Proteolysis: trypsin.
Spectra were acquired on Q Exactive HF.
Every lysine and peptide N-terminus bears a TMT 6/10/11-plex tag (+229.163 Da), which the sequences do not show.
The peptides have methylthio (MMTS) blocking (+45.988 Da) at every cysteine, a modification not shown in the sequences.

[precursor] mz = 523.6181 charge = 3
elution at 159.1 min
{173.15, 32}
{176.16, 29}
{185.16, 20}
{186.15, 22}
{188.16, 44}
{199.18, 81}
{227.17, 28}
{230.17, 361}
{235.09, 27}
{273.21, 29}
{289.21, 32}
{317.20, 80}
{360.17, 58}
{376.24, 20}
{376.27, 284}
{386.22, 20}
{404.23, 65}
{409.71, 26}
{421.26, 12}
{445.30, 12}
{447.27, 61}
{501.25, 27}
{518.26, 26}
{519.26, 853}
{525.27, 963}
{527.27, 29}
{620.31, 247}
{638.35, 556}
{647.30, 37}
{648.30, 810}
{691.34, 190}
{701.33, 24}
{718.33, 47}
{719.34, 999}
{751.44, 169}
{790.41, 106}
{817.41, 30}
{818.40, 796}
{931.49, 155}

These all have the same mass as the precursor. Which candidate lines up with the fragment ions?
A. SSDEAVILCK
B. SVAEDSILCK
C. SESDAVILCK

SSDEAVILCK, listed as A. Looking at matched b and y ions, we get 11 for A, 7 for B and 9 for C.

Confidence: very strong
Peak labels: IL-CO internal = 199.18 | IL internal = 227.17 | intact tag = 230.17 | a1 = 289.21 | b1 = 317.20 | a2 = 376.24 | y1 = 376.27 | b2-H2O = 386.22 | b2 = 404.23 | b3-H2O = 501.25 | b3 = 519.26 | y2 = 525.27 | a4 = 620.31 | y3 = 638.35 | b4 = 648.30 | a5 = 691.34 | b5-H2O = 701.33 | b5 = 719.34 | y4 = 751.44 | a6 = 790.41 | b6 = 818.40 | b7 = 931.49